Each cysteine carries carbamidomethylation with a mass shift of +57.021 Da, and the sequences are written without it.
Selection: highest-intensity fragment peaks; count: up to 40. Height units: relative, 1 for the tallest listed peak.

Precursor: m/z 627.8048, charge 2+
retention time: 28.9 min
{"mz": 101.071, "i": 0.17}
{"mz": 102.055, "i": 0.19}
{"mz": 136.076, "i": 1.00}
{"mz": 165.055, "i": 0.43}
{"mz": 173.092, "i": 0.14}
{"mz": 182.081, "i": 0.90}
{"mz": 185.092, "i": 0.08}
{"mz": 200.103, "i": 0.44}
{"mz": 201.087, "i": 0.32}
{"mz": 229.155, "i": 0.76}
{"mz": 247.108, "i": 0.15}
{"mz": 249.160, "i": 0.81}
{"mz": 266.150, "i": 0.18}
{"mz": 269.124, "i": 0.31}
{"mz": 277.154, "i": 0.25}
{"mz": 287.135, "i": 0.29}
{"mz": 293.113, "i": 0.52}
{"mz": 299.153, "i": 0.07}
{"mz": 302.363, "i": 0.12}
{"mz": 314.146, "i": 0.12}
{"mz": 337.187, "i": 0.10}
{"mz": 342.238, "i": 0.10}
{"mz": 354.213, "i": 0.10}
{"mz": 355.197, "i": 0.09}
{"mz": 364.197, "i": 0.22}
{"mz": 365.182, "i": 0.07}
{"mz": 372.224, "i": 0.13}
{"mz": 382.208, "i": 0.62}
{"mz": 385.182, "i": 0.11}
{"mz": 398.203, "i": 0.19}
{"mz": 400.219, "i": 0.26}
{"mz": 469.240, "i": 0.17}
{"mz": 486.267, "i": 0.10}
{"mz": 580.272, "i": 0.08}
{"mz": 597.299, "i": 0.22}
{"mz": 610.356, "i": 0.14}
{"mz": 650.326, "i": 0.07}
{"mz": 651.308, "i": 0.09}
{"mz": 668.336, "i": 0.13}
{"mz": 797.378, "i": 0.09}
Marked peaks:
136.076 → Y immonium
182.081 → y1
249.160 → a2
293.113 → y2-H2O
277.154 → b2
597.299 → int PSVNAQ
398.203 → int PSVN
102.055 → E immonium
469.240 → int PSVNA
101.071 → Q immonium
314.146 → int NAQ
385.182 → int NAQA
Suggested sequence: YLPSVNAQAEY
Assignment confidence: low
Neutral mass: 1253.595 Da

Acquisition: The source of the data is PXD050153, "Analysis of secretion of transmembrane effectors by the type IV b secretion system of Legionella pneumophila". Sample species: Legionella pneumophila. The digest was prepared with trypsin. Data were collected with HCD fragmentation on Q Exactive.